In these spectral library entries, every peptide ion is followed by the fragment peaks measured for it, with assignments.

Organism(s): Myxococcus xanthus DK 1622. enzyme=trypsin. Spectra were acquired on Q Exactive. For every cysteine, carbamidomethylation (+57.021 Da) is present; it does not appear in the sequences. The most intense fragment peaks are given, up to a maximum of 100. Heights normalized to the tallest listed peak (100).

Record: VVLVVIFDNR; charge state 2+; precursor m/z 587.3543
84.045,3;
84.082,4;
86.097,62 = Imm-L/I;
90.056,23;
101.072,2;
102.055,2;
110.071,3;
112.088,2 = Imm-R-NH3;
120.081,7 = Imm-F;
129.102,7;
130.086,2;
136.076,6;
143.117,2;
147.113,7;
158.093,3 = y1-NH3;
171.135,4;
171.149,76 = a2;
173.128,3;
175.119,13 = y1;
185.165,33 = int(VL-CO);
199.144,100 = b2;
201.124,2;
213.160,30 = int(VL);
216.098,2;
251.105,2;
267.206,4;
272.135,3 = y2-NH3;
284.140,2;
284.186,12;
285.217,52;
289.133,2;
289.162,48 = y2;
297.119,2;
298.212,3;
312.228,52 = b3;
383.300,7 = a4;
411.296,18 = b4;
436.766,3;
482.371,2;
542.270,2;
551.255,24 = y4;
569.264,7;
664.341,33 = y5;
763.409,69 = y6;
862.479,39 = y7;
863.469,10;
975.559,35 = y8
Est. probability: 0.99

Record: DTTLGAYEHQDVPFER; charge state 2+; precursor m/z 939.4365
129.102,2;
136.076,6 = Imm-Y;
144.066,2;
175.119,32 = y1;
185.092,2;
187.144,7;
189.087,2 = a2;
199.072,10 = b2-H2O;
217.082,6 = b2;
221.104,2;
245.130,2 = int(PF);
249.099,3;
254.113,3;
256.093,3;
266.123,2 = int(HQ);
272.124,2;
272.160,2 = int(TLG);
274.104,3;
282.108,22;
287.135,3 = y2-NH3;
293.113,2 = int(YE);
300.119,63 = b3-H2O;
304.162,2 = y2;
318.129,18 = b3;
326.135,2;
357.140,2;
357.179,2;
381.150,3 = int(HQD);
413.204,12 = b4-H2O;
451.230,3 = y3;
470.224,7 = b5-H2O;
480.223,2 = int(HQDV);
488.239,10 = b5;
497.234,2;
510.198,2 = int(EHQD);
514.242,10;
514.754,3;
523.250,2;
531.261,9 = y4-NH3;
541.263,11 = b6-H2O;
548.283,100 = y4;
558.235,2 = int(YEHQ);
559.274,11 = b6;
583.342,2;
617.277,2;
647.351,65 = y5;
660.308,11 = y10++;
673.257,2;
677.326,2;
695.821,8 = y11++;
704.324,6 = b7-H2O;
715.822,2 = y12-NH3++;
722.339,2 = b7;
724.331,18 = y12++;
762.376,24 = y6;
772.337,2;
780.877,12 = y13++;
801.313,5;
822.895,2 = y14-NH3++;
831.398,9 = y14++;
851.378,2 = b8;
873.411,6 = y7-NH3;
881.922,6 = y15++;
890.437,30 = y7;
900.391,3;
930.453,2;
930.931,7 = prec-NH3++;
960.445,7 = a9;
988.441,9 = b9;
1027.495,47 = y8;
1059.529,3;
1116.495,10 = b10;
1138.535,3 = y9-H2O;
1156.540,31 = y9;
1177.546,2;
1202.575,8;
1214.494,2 = b11-NH3;
1231.528,22 = b11;
1302.605,3 = a12;
1312.573,2 = b12-H2O;
1319.604,35 = y10;
1330.593,19 = b12;
1390.642,16 = y11;
1430.623,2 = y12-NH3;
1447.659,54 = y12;
1560.725,11
Est. probability: 0.99

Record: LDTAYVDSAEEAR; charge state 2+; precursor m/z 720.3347
101.071,4;
102.055,3 = Imm-E;
110.071,10;
127.086,12;
129.102,10;
136.076,44 = Imm-Y;
141.066,3 = int(SA-H2O);
143.081,3;
145.097,12 = int(TA-CO);
147.113,5;
155.081,15 = int(TA-H2O);
157.132,3;
158.093,3 = y1-NH3;
159.076,3 = int(SA);
169.098,3;
171.112,3;
173.092,19 = int(TA);
175.119,28 = y1;
183.113,10;
185.092,4;
186.087,4;
199.071,4 = int(DT-H2O);
199.108,3;
201.123,15 = a2;
207.113,5 = int(AY-CO);
211.144,3;
217.082,11 = int(DT);
226.119,5;
227.599,5;
228.134,4;
229.118,40 = b2;
235.107,5 = int(AY);
235.144,10 = int(YV-CO);
240.134,3;
242.150,3;
246.156,23 = y2;
256.166,6;
263.139,3 = int(YV);
270.108,20 = int(DTA-H2O);
275.172,4;
286.138,3;
288.119,13 = int(DTA);
291.133,3;
299.170,4;
309.156,3;
311.170,10;
312.155,31 = b3-H2O;
318.143,4 = int(TAY-H2O);
330.166,29 = b3;
336.156,21 = int(TAY);
339.167,4;
355.197,10;
369.174,3;
373.209,5 = a4;
375.198,12 = y3;
383.194,24 = b4-H2O;
386.201,3;
392.182,4;
396.190,3;
401.202,12 = b4;
441.279,3;
451.178,4;
456.259,4;
504.244,10 = y4;
522.276,4;
546.255,4 = b5-H2O;
564.266,4 = b5;
567.301,3;
575.280,12 = y5;
603.317,3;
635.276,14;
662.309,48 = y6;
760.383,4;
774.939,3;
777.336,93 = y7;
854.435,9;
855.439,28;
873.989,28;
876.405,100 = y8;
910.513,27;
911.514,43;
917.500,17;
968.028,5;
969.481,5;
970.488,5;
1039.468,96 = y9;
1110.506,19 = y10;
1111.495,10;
1184.607,3;
1211.561,16 = y11;
1326.550,10
Est. probability: 0.99

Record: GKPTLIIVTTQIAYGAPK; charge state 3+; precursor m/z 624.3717
129.102,72 = y1-H2O;
130.086,6 = y1-NH3;
136.076,13 = Imm-Y;
141.102,5;
147.113,12 = y1;
169.097,6 = b2-NH3;
171.113,7 = int(PT-CO);
173.129,9 = int(VT-CO);
175.106,5 = int(TT-CO);
175.120,10;
177.102,7;
181.097,10 = int(PT-H2O);
183.113,7 = int(VT-H2O);
183.149,4;
185.092,7 = int(TT-H2O);
185.128,3 = int(IA);
185.165,9 = int(IV-CO);
186.124,34 = b2;
197.129,6 = int(TL-H2O);
199.108,10 = int(PT);
199.181,14 = int(LI-CO);
200.139,5;
201.124,12 = int(VT);
203.103,8 = int(TT);
205.097,10;
211.144,4;
212.103,4 = int(TQ-H2O);
213.161,6 = int(IV);
214.155,4 = int(QI-CO);
215.139,6 = int(TL);
226.155,19 = y2-H2O;
227.176,15 = int(LI);
230.114,20 = int(TQ);
242.150,5 = int(QI);
244.166,100 = y2;
266.149,3 = b3-NH3;
274.187,12;
292.129,12 = int(AYG);
294.181,19 = int(PTL-H2O);
296.196,14 = int(IVT-H2O);
299.208,4;
300.154,5;
312.192,25 = int(PTL);
313.151,5 = int(TTQ-H2O);
313.190,7;
314.209,6 = int(IVT);
315.203,13 = y3;
318.181,7;
331.163,6 = int(TTQ);
343.195,4 = int(TQI);
362.241,5 = b7++;
363.165,6 = int(AYGA);
372.224,31 = y4;
397.284,13;
398.282,4;
411.260,3;
415.231,6;
425.276,34 = int(PTLI);
476.252,4 = int(QIAY);
497.310,10 = b5;
503.819,4 = b10-H2O++;
507.277,5;
520.347,4;
524.282,4;
535.287,40 = y5;
538.361,23 = int(PTLII);
559.320,4;
582.396,4 = a6;
591.325,17;
593.378,4;
604.309,3;
606.325,74 = y6;
610.393,39 = b6;
637.429,11 = int(PTLIIV);
687.375,5;
688.382,5;
709.468,5;
719.409,51 = y7;
721.387,4;
723.476,37 = b7;
726.363,3;
816.418,6;
817.426,9;
821.410,20;
822.547,16 = b8;
830.444,13 = y8-NH3;
847.466,24 = y8;
867.540,5;
905.588,5 = b9-H2O;
923.594,6 = b9;
929.510,4;
930.508,11 = y9-H2O;
934.497,14;
948.514,19 = y9;
1013.536,7;
1020.525,4;
1049.563,23 = y10;
1134.640,4;
1148.637,8 = y11;
1152.694,6 = b11
Est. probability: 0.99